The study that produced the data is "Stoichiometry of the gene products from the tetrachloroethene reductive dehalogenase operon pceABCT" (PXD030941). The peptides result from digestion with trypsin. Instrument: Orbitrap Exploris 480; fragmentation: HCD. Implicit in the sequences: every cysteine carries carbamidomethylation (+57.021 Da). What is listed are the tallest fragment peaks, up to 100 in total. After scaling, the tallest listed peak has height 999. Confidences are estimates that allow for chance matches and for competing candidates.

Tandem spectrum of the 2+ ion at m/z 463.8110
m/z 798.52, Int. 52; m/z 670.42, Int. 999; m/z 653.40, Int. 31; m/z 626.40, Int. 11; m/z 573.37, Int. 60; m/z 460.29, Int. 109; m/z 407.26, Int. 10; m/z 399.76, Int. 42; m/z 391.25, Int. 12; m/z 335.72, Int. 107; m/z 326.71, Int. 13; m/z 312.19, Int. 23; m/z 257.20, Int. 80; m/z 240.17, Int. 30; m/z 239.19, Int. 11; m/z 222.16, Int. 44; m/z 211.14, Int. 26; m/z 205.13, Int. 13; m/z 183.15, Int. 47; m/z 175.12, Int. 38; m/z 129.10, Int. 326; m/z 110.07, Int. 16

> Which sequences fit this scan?
KKPITIAR, 0.99

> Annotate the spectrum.
670.42 is y6, 460.29 is y4, 335.72 is y6^2+, 257.20 is b2, 573.37 is y5, 798.52 is y7, 183.15 is PI-CO internal, 399.76 is y7^2+, 175.12 is y1, 653.40 is y6-NH3, 240.17 is b2-NH3, 211.14 is PI internal, 312.19 is PIT internal, 326.71 is y6-H2O^2+, 391.25 is y7-NH3^2+, 239.19 is b2-H2O

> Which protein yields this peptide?
Isocitrate dehydrogenase [NADP] (GQ588_09790, A0A857DJC6), residues 125 to 132.

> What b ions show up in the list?
b2.